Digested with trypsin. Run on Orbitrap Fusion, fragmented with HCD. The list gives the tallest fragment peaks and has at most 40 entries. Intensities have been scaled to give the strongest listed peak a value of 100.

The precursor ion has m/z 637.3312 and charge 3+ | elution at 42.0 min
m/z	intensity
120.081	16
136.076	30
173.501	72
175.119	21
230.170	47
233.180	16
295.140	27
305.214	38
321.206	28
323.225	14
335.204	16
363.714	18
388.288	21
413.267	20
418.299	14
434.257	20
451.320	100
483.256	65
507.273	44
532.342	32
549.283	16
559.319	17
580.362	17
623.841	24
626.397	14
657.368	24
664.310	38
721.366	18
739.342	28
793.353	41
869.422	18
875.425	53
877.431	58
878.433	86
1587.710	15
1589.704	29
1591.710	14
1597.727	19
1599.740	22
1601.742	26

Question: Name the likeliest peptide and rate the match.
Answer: [TMTpro]-EDDEYEAFRK[TMTpro]
Certainty: 99%

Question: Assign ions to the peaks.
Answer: 451.320 = y1, 413.267 = y4^2+, 559.319 = y6^2+, 623.841 = y7^2+, 434.257 = b1, 549.283 = b2, 664.310 = b3, 793.353 = b4, 120.081 = imm F, 136.076 = imm Y, 305.214 = tag ion

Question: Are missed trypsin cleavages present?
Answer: 1, after R9.

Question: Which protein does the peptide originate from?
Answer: SURP and G-patch domain-containing protein 1 (Sugp1, Q68FU8), residues 614 to 623; the same sequence is also encoded elsewhere (other genes: 1).